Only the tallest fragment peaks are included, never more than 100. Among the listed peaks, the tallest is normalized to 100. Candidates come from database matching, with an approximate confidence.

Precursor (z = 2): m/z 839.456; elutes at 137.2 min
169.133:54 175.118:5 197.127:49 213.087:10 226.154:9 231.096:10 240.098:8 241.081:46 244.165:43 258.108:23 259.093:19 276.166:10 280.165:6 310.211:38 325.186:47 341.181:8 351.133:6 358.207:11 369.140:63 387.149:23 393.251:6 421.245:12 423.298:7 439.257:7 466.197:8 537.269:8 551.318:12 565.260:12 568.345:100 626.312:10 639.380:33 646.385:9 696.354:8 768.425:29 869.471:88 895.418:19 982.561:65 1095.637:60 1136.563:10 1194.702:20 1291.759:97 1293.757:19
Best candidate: EEQPVLLTEAPLNPK, 99%
Modified residues: none
Explained intensity: 89%
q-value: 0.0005
Termini: one end was not made by the enzyme
Identified fragments: 244.165 = y2, 358.207 = y3, 568.345 = y5, 639.380 = y6, 768.425 = y7, 869.471 = y8, 982.561 = y9, 1095.637 = y10, 1194.702 = y11, 1291.759 = y12, 646.385 = y12++, 259.093 = b2, 387.149 = b3, 696.354 = b6, 226.154 = y2-H2O, 341.181 = y3-NH3, 551.318 = y5-NH3, 241.081 = b2-H2O, 369.140 = b3-H2O, 466.197 = b4-H2O, 565.260 = b5-H2O, 231.096 = a2, 169.133 = PV-CO internal, 197.127 = PV internal, 240.098 = EQ-H2O internal, 258.108 = EQ internal, 310.211 = PVL internal, 325.186 = QPV internal, 423.298 = PVLL internal

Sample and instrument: Conditions of this sample: organism: Trichodesmium; material: colonies of mixed morphology; setting: open ocean surface, subtropical Atlantic; extract: SDS protein extract, tryptic digest. Digested with trypsin. Tandem mass spectra were obtained on Q Exactive HF.